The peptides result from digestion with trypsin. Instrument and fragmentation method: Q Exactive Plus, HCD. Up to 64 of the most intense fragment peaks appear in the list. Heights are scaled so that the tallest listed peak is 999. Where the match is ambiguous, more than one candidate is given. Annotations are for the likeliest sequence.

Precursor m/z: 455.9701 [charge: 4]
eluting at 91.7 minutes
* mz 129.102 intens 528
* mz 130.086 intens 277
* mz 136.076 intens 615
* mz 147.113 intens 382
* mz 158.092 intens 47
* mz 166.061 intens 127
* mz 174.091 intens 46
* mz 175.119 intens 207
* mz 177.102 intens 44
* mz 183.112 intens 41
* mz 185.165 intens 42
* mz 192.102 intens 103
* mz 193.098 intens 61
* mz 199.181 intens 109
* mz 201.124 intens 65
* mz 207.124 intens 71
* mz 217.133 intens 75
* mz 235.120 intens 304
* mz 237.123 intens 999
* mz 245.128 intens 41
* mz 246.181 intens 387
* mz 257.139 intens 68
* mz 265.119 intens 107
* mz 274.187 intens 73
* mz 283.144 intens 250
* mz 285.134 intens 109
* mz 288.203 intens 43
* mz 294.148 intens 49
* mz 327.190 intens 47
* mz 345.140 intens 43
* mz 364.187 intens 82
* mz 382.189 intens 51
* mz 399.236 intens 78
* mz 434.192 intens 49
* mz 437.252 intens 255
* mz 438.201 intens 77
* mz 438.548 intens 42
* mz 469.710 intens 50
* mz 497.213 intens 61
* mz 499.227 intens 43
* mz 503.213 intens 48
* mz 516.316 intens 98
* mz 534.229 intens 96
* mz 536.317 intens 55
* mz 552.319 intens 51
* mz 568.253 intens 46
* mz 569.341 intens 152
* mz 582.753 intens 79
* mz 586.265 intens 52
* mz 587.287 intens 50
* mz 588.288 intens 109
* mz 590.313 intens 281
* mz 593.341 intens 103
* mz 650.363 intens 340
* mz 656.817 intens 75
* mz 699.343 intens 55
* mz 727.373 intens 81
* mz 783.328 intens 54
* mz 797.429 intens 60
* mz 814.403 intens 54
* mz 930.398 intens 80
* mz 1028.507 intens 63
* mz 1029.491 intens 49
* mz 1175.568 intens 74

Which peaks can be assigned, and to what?
| m/z | ion |
|---|---|
| 147.113 | y1 +K |
| 246.181 | y2 +V |
| 590.313 | y6 |
| 727.373 | y7 +H |
| 364.187 | y7^2 |
| 814.403 | y8 +S |
| 1028.507 | y10 +DV |
| 1175.568 | y11 +F |
| 588.288 | y11^2 |
| 656.817 | y12^2 +H |
| 265.119 | b2 +TY |
| 129.102 | y1-H2O |
| 130.086 | y1-NH3 |
| 237.123 | a2 |
| 207.124 | internal-PH-CO |
| 217.133 | internal-FP-CO |
| 235.120 | internal-PH |
| 245.128 | internal-FP |
| 257.139 | internal-HF-CO |
| 285.134 | internal-HF |
| 345.140 | internal-GSAQ[+0.9840] |
| 382.189 | internal-FPH |
| 497.213 | internal-PHFD |
| 499.227 | internal-HFDV |
| 136.076 | imm Y |

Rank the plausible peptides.
TYFPHFDVSHGSAQ[+0.9840]VK, 95%

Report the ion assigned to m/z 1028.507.
m/z 1028.507 is assigned as y10, that is, the last 10 residues (DVSHGSAQVK), charge 1+.

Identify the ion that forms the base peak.
That peak, m/z 237.123, is a2: the first 2 residues (TY), charge 1+, minus CO.